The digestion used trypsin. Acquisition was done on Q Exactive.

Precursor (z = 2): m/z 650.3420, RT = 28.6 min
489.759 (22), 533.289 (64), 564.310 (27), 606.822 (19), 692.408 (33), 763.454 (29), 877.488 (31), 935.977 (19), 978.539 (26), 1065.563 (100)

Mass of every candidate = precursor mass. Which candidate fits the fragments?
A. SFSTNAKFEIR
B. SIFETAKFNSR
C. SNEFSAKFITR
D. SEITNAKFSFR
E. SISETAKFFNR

A, which is SFSTNAKFEIR. b and y ions matched: 8 for A, 1 for B, 1 for C, 1 for D and 1 for E.

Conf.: high, 99%
Matched peaks: 533.289 y9++; 564.310 y4; 606.822 y10++; 692.408 y5; 763.454 y6; 877.488 y7; 978.539 y8; 1065.563 y9